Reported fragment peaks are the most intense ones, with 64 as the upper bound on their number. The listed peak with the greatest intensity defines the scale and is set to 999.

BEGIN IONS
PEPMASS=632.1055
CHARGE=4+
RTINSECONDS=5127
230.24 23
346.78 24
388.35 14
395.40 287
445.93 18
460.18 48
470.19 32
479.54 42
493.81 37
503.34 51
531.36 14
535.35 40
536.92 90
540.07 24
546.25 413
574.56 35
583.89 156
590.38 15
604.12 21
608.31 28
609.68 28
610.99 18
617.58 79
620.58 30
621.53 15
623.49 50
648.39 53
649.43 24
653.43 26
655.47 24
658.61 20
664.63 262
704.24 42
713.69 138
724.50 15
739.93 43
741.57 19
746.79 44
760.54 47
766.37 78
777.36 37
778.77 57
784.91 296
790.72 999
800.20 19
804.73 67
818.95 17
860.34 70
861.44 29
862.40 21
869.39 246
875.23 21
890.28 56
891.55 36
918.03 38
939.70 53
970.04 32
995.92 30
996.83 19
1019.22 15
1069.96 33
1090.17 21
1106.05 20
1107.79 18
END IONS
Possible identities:
- [+229.1629]-K[+229.1629]SDEC[+57.0215]K[+229.1629]AEIELFVNR: confident, 99%
Mods: a TMT 6/10/11-plex tag on the N-terminus, a TMT 6/10/11-plex tag on K1, carbamidomethylation on C5 and a TMT 6/10/11-plex tag on K6
Chemical formula: C102[13C]12H188N25[15N]3O33S
Intensity explained: 47%
Backbone bonds with an ion: 8 of 14
Organism: Homo sapiens
Neutral mass: 2524.393 Da
Fragment ions:
ion	m/z
y4	535.35
y5	648.39
y6	777.36
y11++	804.73
y12++	869.39
y14++	970.04
b3++	395.40
b9++	875.23
b9+++	583.89
b10++	939.70
b11+++	664.63
b12+++	713.69
b14+++	784.91
y11+++ or y9-H2O++	536.92
y9++ or b8+++	546.25
y5 13C	649.43

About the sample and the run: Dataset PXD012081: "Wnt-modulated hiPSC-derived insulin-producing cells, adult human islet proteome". Sampled organism(s): Homo sapiens. Experimental condition: run type: fraction series; material: hiPSC-derived pancreatic endocrine cells and adult pancreatic islets (mixed in TMT pool); extract: basic pH reversed-phase peptide fraction. Digestion was done with trypsin. How were the spectra acquired? On Orbitrap Fusion, using CID. Fragment masses are of low resolution, good to about 0.5 m/z.